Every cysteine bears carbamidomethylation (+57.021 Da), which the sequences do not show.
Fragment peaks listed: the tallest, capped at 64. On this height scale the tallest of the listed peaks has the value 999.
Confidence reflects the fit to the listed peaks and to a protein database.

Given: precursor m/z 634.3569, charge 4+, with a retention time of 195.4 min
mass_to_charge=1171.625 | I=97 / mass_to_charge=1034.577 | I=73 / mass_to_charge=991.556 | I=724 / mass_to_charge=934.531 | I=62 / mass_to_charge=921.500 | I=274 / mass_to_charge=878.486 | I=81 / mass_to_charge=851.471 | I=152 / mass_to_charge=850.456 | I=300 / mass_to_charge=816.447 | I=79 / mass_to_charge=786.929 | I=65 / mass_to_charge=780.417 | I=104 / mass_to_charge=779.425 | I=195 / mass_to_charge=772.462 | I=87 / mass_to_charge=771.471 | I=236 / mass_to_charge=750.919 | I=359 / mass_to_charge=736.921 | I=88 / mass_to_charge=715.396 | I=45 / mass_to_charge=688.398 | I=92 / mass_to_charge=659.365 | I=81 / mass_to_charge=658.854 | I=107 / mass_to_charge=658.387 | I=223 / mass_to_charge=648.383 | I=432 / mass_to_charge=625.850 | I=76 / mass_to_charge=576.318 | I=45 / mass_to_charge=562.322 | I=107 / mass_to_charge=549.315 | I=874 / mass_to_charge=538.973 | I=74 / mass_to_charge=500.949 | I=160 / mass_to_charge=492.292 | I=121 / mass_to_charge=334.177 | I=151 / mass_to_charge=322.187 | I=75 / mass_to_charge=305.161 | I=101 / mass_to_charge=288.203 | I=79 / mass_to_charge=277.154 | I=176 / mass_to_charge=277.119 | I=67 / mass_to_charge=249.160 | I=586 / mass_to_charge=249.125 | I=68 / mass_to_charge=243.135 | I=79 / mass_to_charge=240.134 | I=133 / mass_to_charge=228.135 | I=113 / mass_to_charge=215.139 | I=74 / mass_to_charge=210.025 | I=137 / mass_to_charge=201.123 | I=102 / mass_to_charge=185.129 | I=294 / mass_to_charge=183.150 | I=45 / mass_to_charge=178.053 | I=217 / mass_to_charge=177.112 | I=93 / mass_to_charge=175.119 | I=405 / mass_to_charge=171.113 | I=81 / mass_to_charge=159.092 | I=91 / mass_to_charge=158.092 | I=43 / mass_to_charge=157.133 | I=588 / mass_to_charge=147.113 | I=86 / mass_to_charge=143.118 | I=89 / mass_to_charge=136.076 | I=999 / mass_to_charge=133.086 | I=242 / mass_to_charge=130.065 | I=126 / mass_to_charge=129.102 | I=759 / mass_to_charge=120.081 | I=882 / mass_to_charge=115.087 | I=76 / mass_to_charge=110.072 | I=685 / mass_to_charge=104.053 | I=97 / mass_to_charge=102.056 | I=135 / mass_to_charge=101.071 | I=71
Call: ALFEKVQPTHVIHLAAMVGGLFR
Confidence: almost certain
Other possibilities: -
Calculated monoisotopic mass: 2533.3992 Da
Precursor error: -0.3 ppm
Share of listed intensity explained: 54%
From protein: GDP-L-fucose synthase (GFUS, Q13630)
Species: Homo sapiens
Peak annotations: 101.071: imm(Q), 102.056: imm(E), 104.053: imm(M), 110.072: imm(H), 120.081: imm(F), 143.118: int(GL-CO), 157.133: a2, 158.092: y1-NH3, 171.113: int(GL), 175.119: y1, 185.129: b2, 228.135: int(VQ), 249.125: int(FE-CO), 277.119: int(FE), 305.161: y2-NH3, 322.187: y2, 492.292: y4, 500.949: b13^3+, 549.315: y5, 562.322: b15^3+, 576.318: b10^2+, 625.850: b11^2+, 648.383: y6, 688.398: b6, 750.919: b13^2+, 779.425: y7, 850.456: y8, 851.471: y16-NH3^2+, 878.486: b16^2+, 921.500: y9, 1034.577: y10, 1171.625: y11

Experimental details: The sample was sourced from Homo sapiens. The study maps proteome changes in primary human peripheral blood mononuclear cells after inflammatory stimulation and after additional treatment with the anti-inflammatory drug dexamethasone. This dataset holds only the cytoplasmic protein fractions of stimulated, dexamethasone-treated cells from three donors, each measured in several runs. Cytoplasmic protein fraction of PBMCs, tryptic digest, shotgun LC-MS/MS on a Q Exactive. The sample: material: peripheral blood mononuclear cells; treatment: inflammatory stimulation plus dexamethasone; extract: cytoplasmic proteins. The digesting enzyme was trypsin. Fragmented by HCD.